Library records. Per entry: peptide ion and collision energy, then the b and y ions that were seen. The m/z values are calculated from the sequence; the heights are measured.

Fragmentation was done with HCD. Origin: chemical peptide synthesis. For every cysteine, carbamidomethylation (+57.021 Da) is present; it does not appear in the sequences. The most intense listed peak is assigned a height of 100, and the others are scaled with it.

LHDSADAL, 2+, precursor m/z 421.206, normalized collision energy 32
132.1019	100	y1
203.1390	20	y2
251.1503	66	b2
320.1403	2	b6++
366.1772	28	b3
453.2092	16	b4
524.2463	19	b5
639.2733	64	b6
710.3104	21	b7

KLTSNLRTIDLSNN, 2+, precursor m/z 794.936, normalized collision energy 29
133.0608	18	y1
242.1863	18	b2
247.1037	30	y2
334.1357	24	y3
343.2340	6	b3
447.2198	9	y4
514.3166	6	b9++
562.2467	6	y5
571.8300	39	b10++
628.3721	100	b11++
657.3930	3	b6
671.8881	27	b12++
728.9095	55	b13++
813.4941	9	b7
932.4796	6	y8
1027.6259	15	b9
1142.6528	39	b10
1159.6066	6	y10
1246.6385	15	y11
1255.7368	21	b11
1342.7689	12	b12
1347.6863	33	y12
1460.7704	9	y13

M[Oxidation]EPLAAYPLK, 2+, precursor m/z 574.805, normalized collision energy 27
147.1128	4	y1
260.1969	1	y2
277.0853	41	b2
357.2496	20	y3
374.1380	2	b3
436.7657	43	y8++
487.2221	2	b4
520.3130	7	y4
558.2592	2	b5
591.3501	9	y5
629.2963	3	b6
662.3872	17	y6
775.4713	7	y7
792.3597	3	b7
872.5240	100	y8
1001.5666	3	y9

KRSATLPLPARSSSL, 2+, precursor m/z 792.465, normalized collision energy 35
285.2033	33	b2
596.3697	33	b11++
657.4042	33	b6
717.3890	33	y7
726.9177	17	b14++
728.4175	33	y14++
867.5411	67	b8
927.5258	100	y9
1040.6099	17	y10
1299.7267	33	y13

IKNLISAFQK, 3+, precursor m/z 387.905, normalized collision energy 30
147.1128	13	y1
242.1863	13	b2
275.1714	22	y2
356.2292	24	b3
422.2398	40	y3
469.3133	34	b4
493.2769	19	y4
580.3090	100	y5
693.3930	3	y6
920.5200	1	y8

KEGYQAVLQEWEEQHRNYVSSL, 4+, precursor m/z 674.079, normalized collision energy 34
110.0706	25	imm. H
132.1019	45	y1
219.1339	27	y2
258.1448	6	b2
303.6477	24	b5++
306.1660	5	y3
315.1663	5	b3
339.1663	17	b6++
388.7005	4	b7++
445.2425	3	b8++
478.2296	13	b4
509.2718	2	b9++
568.2977	3	y5
606.2882	35	b5
616.8046	4	y10++
671.3256	3	b16+++
677.3253	100	b6
681.3259	3	y11++
709.3398	6	b17+++
731.3541	3	b12++
739.3625	3	y18+++
763.6943	6	b18+++
774.3655	13	y12++
776.3937	50	b7
838.4418	13	y7
838.8868	11	y13++
889.4778	17	b8
902.9161	14	y14++
959.4581	21	y15++
975.5007	13	y8
1006.4847	5	b16++
1103.5592	5	y9
1232.6018	5	y10

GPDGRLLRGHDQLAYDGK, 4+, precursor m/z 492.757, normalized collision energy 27
147.1128	7	y1
155.0815	3	b2
204.1343	69	y2
241.6159	2	y4++
270.1085	3	b3
277.1345	3	y5++
319.1612	14	y3
333.6765	3	y6++
392.2074	19	b11+++
434.8936	100	b12+++
472.5883	38	b13+++
482.2245	33	y4
483.2310	9	b5
496.2673	24	b14+++
530.2939	21	b10++
553.2617	52	y5
566.9727	5	y15+++
587.8074	38	b11++
588.9641	33	b16+++
605.3150	14	y16+++
651.8367	55	b12++
666.3457	17	y6
708.3787	14	b13++
743.8973	17	b14++
825.4290	2	b15++